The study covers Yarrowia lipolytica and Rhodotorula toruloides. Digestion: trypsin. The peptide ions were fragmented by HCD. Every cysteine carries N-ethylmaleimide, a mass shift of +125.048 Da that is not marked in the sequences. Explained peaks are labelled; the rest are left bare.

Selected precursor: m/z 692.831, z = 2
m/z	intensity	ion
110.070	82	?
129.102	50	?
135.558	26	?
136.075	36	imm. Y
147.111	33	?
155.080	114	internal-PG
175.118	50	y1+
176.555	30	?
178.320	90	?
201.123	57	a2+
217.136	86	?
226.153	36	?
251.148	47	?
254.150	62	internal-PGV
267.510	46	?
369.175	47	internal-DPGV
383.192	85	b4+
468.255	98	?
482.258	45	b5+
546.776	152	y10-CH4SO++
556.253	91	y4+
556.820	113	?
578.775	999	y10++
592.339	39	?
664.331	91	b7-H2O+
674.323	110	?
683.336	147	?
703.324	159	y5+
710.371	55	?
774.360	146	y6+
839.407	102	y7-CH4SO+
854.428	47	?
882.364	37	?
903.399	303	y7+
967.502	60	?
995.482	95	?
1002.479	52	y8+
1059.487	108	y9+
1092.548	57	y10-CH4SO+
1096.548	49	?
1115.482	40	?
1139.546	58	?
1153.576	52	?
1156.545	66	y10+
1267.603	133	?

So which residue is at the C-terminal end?
That is arginine (R).

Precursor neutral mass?
1383.647 Da, the result of (m/z minus 1.00728) times 2.

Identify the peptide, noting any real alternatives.
IDPGVEAFAYM[Oxidation]R 0.99

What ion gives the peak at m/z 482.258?
The ion at m/z 482.258 is b5+, corresponding to the first 5 residues (IDPGV), charge 1+.

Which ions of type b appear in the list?
b4 and b5.

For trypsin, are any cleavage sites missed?
None.

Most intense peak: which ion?
You are looking at y10++ at m/z 578.775, which corresponds to the last 10 residues (PGVEAFAYMR), charge 2+.